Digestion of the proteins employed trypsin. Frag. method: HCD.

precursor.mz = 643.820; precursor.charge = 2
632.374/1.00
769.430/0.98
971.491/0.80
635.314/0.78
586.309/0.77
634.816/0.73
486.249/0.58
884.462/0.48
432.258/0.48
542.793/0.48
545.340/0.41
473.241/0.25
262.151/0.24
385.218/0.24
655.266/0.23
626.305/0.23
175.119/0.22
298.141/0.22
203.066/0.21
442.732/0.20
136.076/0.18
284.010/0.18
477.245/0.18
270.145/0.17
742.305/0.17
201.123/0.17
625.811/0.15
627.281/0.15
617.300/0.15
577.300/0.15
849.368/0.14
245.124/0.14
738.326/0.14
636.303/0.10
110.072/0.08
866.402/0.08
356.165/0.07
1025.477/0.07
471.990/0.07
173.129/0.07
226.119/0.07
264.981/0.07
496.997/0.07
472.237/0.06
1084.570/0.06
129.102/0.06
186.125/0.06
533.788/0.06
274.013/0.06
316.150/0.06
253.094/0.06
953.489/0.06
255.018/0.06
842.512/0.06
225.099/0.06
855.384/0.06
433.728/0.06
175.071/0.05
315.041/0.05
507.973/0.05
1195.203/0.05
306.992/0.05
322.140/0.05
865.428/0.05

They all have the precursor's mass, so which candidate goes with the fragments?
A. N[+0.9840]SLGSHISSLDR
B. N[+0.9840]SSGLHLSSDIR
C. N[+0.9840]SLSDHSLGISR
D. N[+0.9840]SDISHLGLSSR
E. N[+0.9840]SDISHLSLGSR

Answer C: N[+0.9840]SLSDHSLGISR. Totals of matched b and y ions: 9 for A, 6 for B, 20 for C, 11 for D and 13 for E.

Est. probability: 99%
Ion assignments:
175.12  y1 +R
262.15  y2 +S
432.26  y4 +GI
545.34  y5 +L
632.37  y6 +S
769.43  y7 +H
385.22  y7++
884.46  y8 +D
442.73  y8++
971.49  y9 +S
486.25  y9++
1084.57  y10 +L
542.79  y10++
586.31  y11++ +S
203.07  b2 +N[+0.9840]S
316.15  b3 +L
655.27  b6 +SDH
742.31  b7 +S
855.38  b8 +L
1025.48  b10 +GI
245.12  y2-NH3
433.73  y8-H2O++
953.49  y9-H2O
477.25  y9-H2O++
533.79  y10-H2O++
577.30  y11-H2O++
298.14  b3-H2O
175.07  a2
634.82  parent-H2O++
635.31  parent-NH3++
173.13  SL-CO internal
201.12  SL internal
225.10  HS internal
253.09  DH internal
110.07  Imm-H